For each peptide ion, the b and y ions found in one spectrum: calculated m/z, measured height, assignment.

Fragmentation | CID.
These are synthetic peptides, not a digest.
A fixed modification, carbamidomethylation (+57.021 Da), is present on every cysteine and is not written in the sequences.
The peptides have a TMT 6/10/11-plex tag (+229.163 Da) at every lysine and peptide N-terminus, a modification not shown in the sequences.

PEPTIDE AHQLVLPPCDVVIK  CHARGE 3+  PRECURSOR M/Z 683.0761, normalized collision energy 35
283.666 6% [b3^2]
340.208 10% [b4^2]
376.276 9% [y1]
389.742 18% [b5^2]
438.266 3% [b2]
446.284 9% [b6^2]
489.360 12% [y2]
494.811 2% [b7^2]
530.307 2% [y7^2]
566.325 2% [b3]
578.833 100% [y8^2]
588.428 11% [y3]
623.352 6% [b9^2]
635.376 11% [y9^2]
687.497 2% [y4]
730.400 15% [b11^2]
778.477 8% [b5]
779.934 12% [b12^2]
802.524 2% [y5]
836.476 6% [b13^2]
891.561 46% [b6]
1059.607 4% [y7]
1156.660 11% [y8]

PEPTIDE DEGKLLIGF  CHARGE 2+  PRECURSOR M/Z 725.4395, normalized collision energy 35
345.197 8% [b1]
444.763 7% [b4^2]
474.240 7% [b2]
488.823 1% [y7^2]
501.305 28% [b5^2]
557.847 100% [b6^2]
614.389 89% [b7^2]
642.900 39% [b8^2]
888.519 2% [b4]
976.639 8% [y7]
1001.603 2% [b5]
1105.682 7% [y8]
1114.687 2% [b6]

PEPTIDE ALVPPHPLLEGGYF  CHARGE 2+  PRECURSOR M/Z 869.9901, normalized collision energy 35
301.207 10% [b1]
329.150 8% [y2]
386.171 5% [y3]
414.291 29% [b2]
443.193 8% [y4]
471.292 18% [b7^2]
513.360 60% [b3]
516.761 8% [y9^2]
527.834 23% [b8^2]
565.287 7% [y10^2]
572.235 11% [y5]
584.376 25% [b9^2]
610.413 16% [b4]
613.814 16% [y11^2]
648.898 36% [b10^2]
663.348 13% [y12^2]
677.408 32% [b11^2]
685.319 31% [y6]
705.919 68% [b12^2]
707.465 27% [b5]
719.890 31% [y13^2]
787.451 87% [b13^2]
798.403 47% [y7]
844.524 100% [b6]
895.456 34% [y8]
941.577 20% [b7]
1032.515 40% [y9]
1054.661 20% [b8]
1129.568 11% [y10]
1167.745 10% [b9]
1226.620 70% [y11]
1296.788 4% [b10]
1325.689 8% [y12]
1353.809 2% [b11]
1438.773 3% [y13]
1573.894 4% [b13]